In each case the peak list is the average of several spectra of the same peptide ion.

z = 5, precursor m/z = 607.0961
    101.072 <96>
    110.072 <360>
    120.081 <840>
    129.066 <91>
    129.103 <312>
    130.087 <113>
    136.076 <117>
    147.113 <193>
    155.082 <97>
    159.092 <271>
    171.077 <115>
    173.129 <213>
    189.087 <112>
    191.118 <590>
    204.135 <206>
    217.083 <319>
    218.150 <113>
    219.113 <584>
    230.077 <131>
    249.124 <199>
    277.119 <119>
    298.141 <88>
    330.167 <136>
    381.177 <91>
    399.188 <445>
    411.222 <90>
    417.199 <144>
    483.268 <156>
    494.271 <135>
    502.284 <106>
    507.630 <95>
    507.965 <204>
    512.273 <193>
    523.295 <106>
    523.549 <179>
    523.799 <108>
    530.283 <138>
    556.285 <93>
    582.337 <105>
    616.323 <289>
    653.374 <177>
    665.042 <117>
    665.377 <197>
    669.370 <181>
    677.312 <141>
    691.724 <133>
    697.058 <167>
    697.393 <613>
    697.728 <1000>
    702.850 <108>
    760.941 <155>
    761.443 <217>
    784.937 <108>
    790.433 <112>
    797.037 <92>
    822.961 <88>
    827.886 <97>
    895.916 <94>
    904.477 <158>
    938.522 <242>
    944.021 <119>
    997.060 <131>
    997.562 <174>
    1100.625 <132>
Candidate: TDLSLLNDLQQHC[Carbamidomethyl]DFPMVNHAVHQAK (99%)
Modifications: carbamidomethylation on C13
Share of listed intensity explained: 38%
Backbone bonds with an ion: 14 of 25
Residues whose order the peaks leave open: T1-D2, N7-Q11, H12-F15, P16-V18, H23-Q24
Peaks accounted for: {"101.07": "immonium Q", "110.07": "immonium H", "120.08": "immonium F", "129.10": "y_1-18", "130.09": "y_1-17", "147.11": "y_1", "189.09": "a_2", "217.08": "b_2", "218.15": "y_2", "330.17": "b_3", "399.19": "b_4-18", "411.22": "y_11^3", "417.20": "b_4", "483.27": "y_4", "502.28": "a_5", "512.27": "b_5-18", "530.28": "b_5", "582.34": "y_5", "616.32": "y_11^2", "653.37": "y_6", "790.43": "y_7", "797.04": "y_20^3", "895.92": "y_15^2", "904.48": "y_8"}

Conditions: Organism: Escherichia coli. These are HCD spectra.